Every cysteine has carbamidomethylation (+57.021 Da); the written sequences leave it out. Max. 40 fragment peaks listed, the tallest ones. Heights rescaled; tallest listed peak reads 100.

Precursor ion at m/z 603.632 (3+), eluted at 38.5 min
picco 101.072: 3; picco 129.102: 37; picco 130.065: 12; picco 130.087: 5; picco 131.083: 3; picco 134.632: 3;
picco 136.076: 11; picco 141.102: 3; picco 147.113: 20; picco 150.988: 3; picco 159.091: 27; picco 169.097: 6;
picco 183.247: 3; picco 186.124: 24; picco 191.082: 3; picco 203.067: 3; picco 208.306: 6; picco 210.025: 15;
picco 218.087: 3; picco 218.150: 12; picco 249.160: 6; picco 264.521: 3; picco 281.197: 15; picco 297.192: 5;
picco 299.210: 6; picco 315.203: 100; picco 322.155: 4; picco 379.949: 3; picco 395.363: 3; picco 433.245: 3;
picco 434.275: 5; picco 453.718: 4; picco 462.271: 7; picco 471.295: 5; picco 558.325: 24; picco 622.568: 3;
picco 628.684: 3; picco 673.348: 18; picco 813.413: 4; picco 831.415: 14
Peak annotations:
147.113 → y1 +K
218.150 → y2 +A
315.203 → y3 +P
471.295 → y5 +GV
558.325 → y6 +S
673.348 → y7 +D
831.415 → y9 +GT
186.124 → b2 +GK
299.210 → b3 +L
462.271 → b4 +Y
129.102 → y1-H2O
130.087 → y1-NH3
297.192 → y3-H2O
813.413 → y9-H2O
169.097 → b2-NH3
281.197 → b3-H2O
141.102 → b3-H2O++
434.275 → a4
203.067 → int SD
101.072 → imm Q
136.076 → imm Y
159.091 → imm W
Proposed peptides: {"GKLYWSDQGTDSGVPAK": "99%"}
Mods: none
Chemical formula: C80H121N21O27
Calculated monoisotopic mass: 1807.8741 Da
Explained intensity: 81%
Protein match: Low-density lipoprotein receptor-related protein 2 (LRP2, P98164)

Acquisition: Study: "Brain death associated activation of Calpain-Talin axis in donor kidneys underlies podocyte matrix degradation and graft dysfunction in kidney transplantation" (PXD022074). The sample analysed here came from Homo sapiens. Conditions of this sample: run type: fraction series; material: kidney cortex biopsy, pooled; fraction: gel slice 01. The peptides come from proteins digested with trypsin. Spectra from Q Exactive HF.